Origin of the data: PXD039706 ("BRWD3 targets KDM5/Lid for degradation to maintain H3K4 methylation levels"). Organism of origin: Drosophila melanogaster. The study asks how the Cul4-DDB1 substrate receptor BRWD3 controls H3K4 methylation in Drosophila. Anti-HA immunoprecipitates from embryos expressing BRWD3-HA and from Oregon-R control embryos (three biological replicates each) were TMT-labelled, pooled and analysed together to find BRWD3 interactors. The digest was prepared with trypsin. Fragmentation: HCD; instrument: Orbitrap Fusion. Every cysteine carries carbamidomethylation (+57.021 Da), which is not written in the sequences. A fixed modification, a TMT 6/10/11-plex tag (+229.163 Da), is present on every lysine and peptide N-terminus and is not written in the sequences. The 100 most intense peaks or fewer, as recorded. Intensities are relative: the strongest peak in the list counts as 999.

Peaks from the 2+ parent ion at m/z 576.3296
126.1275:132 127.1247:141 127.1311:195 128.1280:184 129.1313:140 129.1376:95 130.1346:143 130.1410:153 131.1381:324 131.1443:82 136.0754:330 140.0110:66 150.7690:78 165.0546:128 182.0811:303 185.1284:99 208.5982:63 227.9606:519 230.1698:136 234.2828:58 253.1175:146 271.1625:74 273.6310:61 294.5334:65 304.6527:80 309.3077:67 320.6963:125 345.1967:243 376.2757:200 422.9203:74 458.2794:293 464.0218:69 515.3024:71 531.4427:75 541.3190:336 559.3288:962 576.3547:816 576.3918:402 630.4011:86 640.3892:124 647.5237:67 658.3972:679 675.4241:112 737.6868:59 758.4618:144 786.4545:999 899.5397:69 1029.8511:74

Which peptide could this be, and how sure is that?
DITVQIAY - 99%

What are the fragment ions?
126.1275 = reporter, 127.1247 = reporter, 127.1311 = reporter, 128.1280 = reporter, 129.1313 = reporter, 129.1376 = reporter, 130.1346 = reporter, 130.1410 = reporter, 131.1381 = reporter, 131.1443 = reporter, 136.0754 = immonium Y, 182.0811 = y1, 185.1284 = int. IA, 230.1698 = intact tag, 253.1175 = y2, 345.1967 = b1, 458.2794 = b2, 541.3190 = b3-H2O, 559.3288 = b3, 630.4011 = a4, 640.3892 = b4-H2O, 658.3972 = b4, 758.4618 = a5, 786.4545 = b5, 899.5397 = b6

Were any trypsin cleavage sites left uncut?
Missed cleavages: none.

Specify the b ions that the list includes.
b1, b2, b3, b4, b5 and b6.

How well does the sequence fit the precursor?
The m/z should be 576.3291 in theory, so the error is +0.8 ppm.